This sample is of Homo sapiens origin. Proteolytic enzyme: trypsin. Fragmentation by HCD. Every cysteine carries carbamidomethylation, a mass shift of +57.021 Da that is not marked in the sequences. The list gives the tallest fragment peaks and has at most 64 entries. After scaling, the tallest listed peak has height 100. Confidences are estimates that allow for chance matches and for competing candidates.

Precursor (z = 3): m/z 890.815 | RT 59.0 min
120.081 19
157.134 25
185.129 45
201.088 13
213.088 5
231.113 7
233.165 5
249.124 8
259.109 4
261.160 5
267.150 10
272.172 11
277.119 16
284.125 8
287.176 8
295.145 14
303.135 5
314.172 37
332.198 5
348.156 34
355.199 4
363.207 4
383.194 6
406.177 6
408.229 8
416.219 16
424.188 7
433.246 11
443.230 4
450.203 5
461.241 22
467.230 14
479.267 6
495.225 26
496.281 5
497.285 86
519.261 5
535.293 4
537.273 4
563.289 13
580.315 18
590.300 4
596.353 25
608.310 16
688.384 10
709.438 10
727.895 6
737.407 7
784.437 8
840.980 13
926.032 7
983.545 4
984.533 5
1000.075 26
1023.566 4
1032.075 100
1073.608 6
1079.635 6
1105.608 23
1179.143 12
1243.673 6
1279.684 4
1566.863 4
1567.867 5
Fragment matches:
ion	m/z
y2	272.17
y4	497.29
y5	596.35
y6	709.44
y9	1079.64
y12(2+)	727.90
y13	1567.87
y13(2+)	784.44
y14(2+)	840.98
y16(2+)	926.03
y17(2+)	983.55
y18(2+)	1032.08
y19(2+)	1105.61
y20(2+)	1179.14
y21(2+)	1243.67
b2	185.13
b3	314.17
b4	461.24
b5	608.31
y18-CH4SO(2+)	1000.08
y18-NH3(2+)	1023.57
y19-CH4SO(2+)	1073.61
b4-H2O	443.23
b5-H2O	590.30
a2	157.13
a4	433.25
a5	580.32
int. AE	201.09
int. PD	213.09
int. EF-CO	249.12
int. EF-H2O	259.11
int. FF-CO	267.15
int. EF	277.12
int. PDA	284.13
int. FF	295.15
int. AEF	348.16
int. PDAV	383.19
int. EFF-H2O	406.18
int. EFF	424.19
int. AEFF	495.23
int. PDAVL	496.28
immonium F	120.08
Peptide call: IAEFFPDAVLIM[+15.9949]LDNQKLVPQPR
Probability correct: 0.99
Mods: oxidation on M12
Formula: C123H196N30O34S
Calculated mass: 2669.4251 Da
Backbone bonds with an ion: 14 of 22
Observed mass: 2669.423 Da
Order taken from the database: I1-A2, A8-V9, M12-D14, N15-K17, P20-Q21, P22-R23